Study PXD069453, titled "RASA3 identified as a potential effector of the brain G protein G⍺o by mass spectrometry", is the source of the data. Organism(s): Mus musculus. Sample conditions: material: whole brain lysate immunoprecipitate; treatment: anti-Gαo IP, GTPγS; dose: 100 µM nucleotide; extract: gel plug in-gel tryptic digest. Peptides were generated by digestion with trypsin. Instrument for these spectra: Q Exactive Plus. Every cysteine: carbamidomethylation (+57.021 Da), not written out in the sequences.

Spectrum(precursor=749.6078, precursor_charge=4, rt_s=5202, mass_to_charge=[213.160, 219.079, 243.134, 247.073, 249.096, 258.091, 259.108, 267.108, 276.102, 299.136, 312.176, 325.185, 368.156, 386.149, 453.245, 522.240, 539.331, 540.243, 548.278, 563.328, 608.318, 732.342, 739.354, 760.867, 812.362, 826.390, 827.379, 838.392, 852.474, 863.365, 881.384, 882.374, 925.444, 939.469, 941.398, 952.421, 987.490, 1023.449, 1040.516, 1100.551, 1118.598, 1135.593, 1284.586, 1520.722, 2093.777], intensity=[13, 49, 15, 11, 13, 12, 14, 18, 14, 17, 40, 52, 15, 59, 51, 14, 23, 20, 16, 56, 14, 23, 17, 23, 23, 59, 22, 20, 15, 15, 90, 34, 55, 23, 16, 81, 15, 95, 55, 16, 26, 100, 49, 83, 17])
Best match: EHPIESGMAAPVQQPCQPILNEQEHR - strong, 90%
Mods: only the fixed ones
Chemical formula: C126H199N39O42S2
Calculated mass: 2994.4076 Da
Error: -1.8 ppm
Bond coverage: 9 of 25
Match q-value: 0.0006
Neutral mass: 2994.402 Da
Order not fixed by the main ion series: E1-H2, P3-M8, P11-Q14, P15-Q17, P18-I19, N21-E24, H25-R26
Marked peaks:
- y2, 312.176
- y6, 812.362
- y7, 925.444
- y9, 1135.593
- y12, 1520.722
- y12++, 760.867
- b2, 267.108
- b8, 881.384
- b9, 952.421
- b10, 1023.449
- b2-H2O, 249.096
- b7-H2O, 732.342
- b8-H2O, 863.365
- int IE, 243.134
- int PC, 258.091
- int SGM, 276.102
- int PVQ, 325.185
- int QPC, 386.149
- int PVQQ, 453.245